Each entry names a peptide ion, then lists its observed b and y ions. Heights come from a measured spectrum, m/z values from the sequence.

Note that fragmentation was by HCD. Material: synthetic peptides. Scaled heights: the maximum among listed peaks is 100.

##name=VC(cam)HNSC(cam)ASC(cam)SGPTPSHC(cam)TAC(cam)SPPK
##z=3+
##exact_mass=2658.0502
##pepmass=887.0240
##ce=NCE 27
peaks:
341.218 (76%) "y3"
397.165 (52%) "b3"
511.208 (29%) "b4"
598.240 (18%) "b5"
621.274 (85%) "y11++"
748.835 (18%) "y14++"
872.366 (22%) "y16++"
920.396 (23%) "y8"
1074.932 (63%) "y20++"
1131.953 (100%) "y21++"
1144.487 (15%) "y10"
1159.927 (37%) "b21++"
1200.483 (63%) "y22++"
1241.540 (43%) "y11"
1418.525 (20%) "b13"
END

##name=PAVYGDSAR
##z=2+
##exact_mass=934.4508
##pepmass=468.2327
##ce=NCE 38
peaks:
169.097 (100%) "b2"
175.119 (21%) "y1"
246.156 (3%) "y2"
268.166 (18%) "b3"
333.188 (50%) "y3"
334.654 (1%) "y6++"
448.215 (5%) "y4"
505.237 (31%) "y5"
668.300 (63%) "y6"
767.368 (46%) "y7"
838.405 (45%) "y8"
END

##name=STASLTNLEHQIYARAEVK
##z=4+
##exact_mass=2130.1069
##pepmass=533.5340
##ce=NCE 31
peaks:
147.113 (21%) "y1"
189.087 (46%) "b2"
246.181 (36%) "y2"
260.124 (2%) "b3"
405.560 (2%) "y10+++"
475.277 (3%) "y8++"
524.283 (10%) "y13+++"
539.306 (6%) "y9++"
557.965 (20%) "y14+++"
595.660 (18%) "y15+++"
607.836 (32%) "y10++"
624.671 (19%) "y16+++"
648.350 (14%) "y17+++"
672.357 (28%) "y11++"
728.899 (16%) "y12++"
785.920 (38%) "y13++"
836.444 (100%) "y14++"
836.462 (100%) "y7"
892.986 (22%) "y15++"
936.502 (11%) "y16++"
949.547 (11%) "y8"
1077.605 (8%) "y9"
END

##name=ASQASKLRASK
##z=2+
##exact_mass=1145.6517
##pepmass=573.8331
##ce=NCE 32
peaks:
147.113 (58%) "y1"
159.076 (18%) "b2"
287.135 (39%) "b3"
358.172 (30%) "b4"
421.746 (16%) "b8++"
461.283 (26%) "y4"
494.799 (49%) "y9++"
500.780 (29%) "b10++"
538.315 (76%) "y10++"
702.462 (21%) "y6"
789.494 (77%) "y7"
860.531 (100%) "y8"
END

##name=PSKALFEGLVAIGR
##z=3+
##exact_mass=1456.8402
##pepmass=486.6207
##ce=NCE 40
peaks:
157.097 (7%) "b3++"
175.119 (45%) "y1"
185.092 (10%) "b2"
232.140 (18%) "y2"
313.187 (12%) "b3"
345.224 (34%) "y3"
384.224 (9%) "b4"
415.724 (3%) "b8++"
416.262 (100%) "y4"
497.308 (8%) "b5"
515.330 (73%) "y5"
628.414 (10%) "y6"
644.377 (4%) "b6"
685.436 (27%) "y7"
814.478 (9%) "y8"
830.441 (6%) "b8"
943.525 (4%) "b9"
961.547 (3%) "y9"
END

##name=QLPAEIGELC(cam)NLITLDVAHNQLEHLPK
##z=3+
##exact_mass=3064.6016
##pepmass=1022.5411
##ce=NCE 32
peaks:
147.113 (12%) "y1"
242.150 (46%) "b2"
244.166 (100%) "y2"
339.203 (10%) "b3"
357.250 (27%) "y3"
410.240 (4%) "b4"
494.309 (19%) "y4"
539.282 (10%) "b5"
558.301 (8%) "y9++"
593.820 (6%) "y10++"
623.351 (8%) "y5"
643.354 (7%) "y11++"
652.366 (7%) "b6"
736.435 (8%) "y6"
757.410 (3%) "y13++"
807.934 (7%) "y14++"
864.476 (15%) "y15++"
864.494 (15%) "y7"
921.018 (6%) "y16++"
978.039 (10%) "y17++"
978.537 (31%) "y8"
1044.543 (5%) "b19++"
1058.054 (23%) "y18++"
1114.596 (13%) "y19++"
1115.596 (43%) "y9"
1165.594 (4%) "b21++"
1179.118 (10%) "y20++"
1186.633 (28%) "y10"
1207.628 (57%) "y21++"
1264.171 (14%) "y22++"
1285.701 (14%) "y11"
1328.692 (4%) "y23++"
1400.728 (19%) "y12"
1412.737 (18%) "y25++"
1513.812 (12%) "y13"
1614.860 (28%) "y14"
1727.944 (9%) "y15"
END

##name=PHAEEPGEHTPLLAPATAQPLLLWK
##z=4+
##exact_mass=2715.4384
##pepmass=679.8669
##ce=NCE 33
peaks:
147.113 (9%) "y1"
235.119 (33%) "b2"
306.156 (4%) "b3"
333.192 (26%) "y2"
385.252 (20%) "y6++"
435.199 (4%) "b4"
446.276 (15%) "y3"
449.281 (1%) "y7++"
470.233 (2%) "b13+++"
492.712 (6%) "b9++"
493.912 (2%) "b14+++"
535.324 (1%) "y9++"
543.236 (20%) "b10++"
549.942 (1%) "b16+++"
559.360 (12%) "y4"
564.241 (13%) "b5"
583.625 (1%) "b17+++"
591.762 (3%) "b11++"
607.304 (2%) "b18+++"
619.369 (9%) "y11++"
648.304 (41%) "b12++"
654.887 (1%) "y12++"
661.294 (2%) "b6"
672.444 (6%) "y5"
682.341 (2%) "b20+++"
704.846 (47%) "b13++"
740.365 (100%) "b14++"
769.497 (79%) "y6"
788.891 (3%) "b15++"
824.410 (10%) "b16++"
847.358 (3%) "b8"
874.934 (3%) "b17++"
897.556 (8%) "y7"
910.452 (2%) "b18++"
968.593 (8%) "y8"
974.482 (3%) "b19++"
984.417 (2%) "b9"
1069.641 (7%) "y9"
1085.465 (7%) "b10"
1140.678 (3%) "y10"
1237.730 (2%) "y11"
1295.601 (1%) "b12"
1408.686 (2%) "b13"
1479.723 (5%) "b14"
END

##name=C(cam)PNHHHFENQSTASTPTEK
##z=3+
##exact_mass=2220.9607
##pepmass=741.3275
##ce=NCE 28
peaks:
147.113 (11%) "y1"
392.159 (37%) "b6++"
465.693 (44%) "b7++"
474.256 (55%) "y4"
509.193 (11%) "b4"
530.214 (57%) "b8++"
575.304 (10%) "y5"
587.236 (43%) "b9++"
646.251 (16%) "b5"
651.265 (100%) "b10++"
662.336 (41%) "y6"
694.781 (39%) "b11++"
720.336 (9%) "y13++"
733.373 (47%) "y7"
745.305 (12%) "b12++"
780.823 (16%) "b13++"
783.310 (23%) "b6"
788.866 (29%) "y14++"
834.420 (67%) "y8"
921.452 (67%) "y9"
925.924 (30%) "y16++"
1038.435 (13%) "b18++"
1049.511 (11%) "y10"
1292.596 (15%) "y12"
END

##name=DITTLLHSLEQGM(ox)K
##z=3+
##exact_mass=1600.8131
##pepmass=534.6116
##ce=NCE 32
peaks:
147.113 (15%) "y1"
229.118 (29%) "b2"
294.148 (4%) "y2"
330.166 (4%) "b3"
351.170 (8%) "y3"
473.227 (25%) "y8++"
479.228 (7%) "y4"
529.769 (15%) "y9++"
586.311 (16%) "y10++"
608.271 (8%) "y5"
636.834 (23%) "y11++"
687.358 (100%) "y12++"
721.355 (7%) "y6"
794.441 (1%) "b7"
808.387 (30%) "y7"
945.446 (28%) "y8"
1058.530 (7%) "y9"
1171.614 (3%) "y10"
END

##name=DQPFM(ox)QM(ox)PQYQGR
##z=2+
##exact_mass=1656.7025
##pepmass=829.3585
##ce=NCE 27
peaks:
175.119 (1%) "y1"
232.140 (6%) "y2"
244.093 (8%) "b2"
341.146 (2%) "b3"
360.199 (6%) "y3"
488.214 (1%) "b4"
512.237 (1%) "y8++"
523.262 (4%) "y4"
585.755 (3%) "y9++"
635.249 (1%) "b5"
651.321 (1%) "y5"
659.289 (1%) "y10++"
707.816 (100%) "y11++"
748.374 (30%) "y6"
763.308 (2%) "b6"
771.845 (1%) "y12++"
895.409 (7%) "y7"
910.343 (3%) "b7"
1023.468 (7%) "y8"
1135.455 (1%) "b9"
1170.503 (6%) "y9"
1298.518 (1%) "b10"
1317.571 (3%) "y10"
1414.624 (8%) "y11"
1426.577 (1%) "b11"
END

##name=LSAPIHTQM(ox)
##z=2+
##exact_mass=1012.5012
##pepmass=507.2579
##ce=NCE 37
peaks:
166.053 (63%) "y1"
201.123 (67%) "b2"
272.160 (1%) "b3"
294.112 (18%) "y2"
369.213 (6%) "b4"
371.681 (45%) "y6++"
395.159 (24%) "y3"
407.200 (3%) "y7++"
532.218 (100%) "y4"
619.356 (1%) "b6"
645.302 (17%) "y5"
720.404 (1%) "b7"
742.355 (73%) "y6"
813.392 (23%) "y7"
900.424 (27%) "y8"
END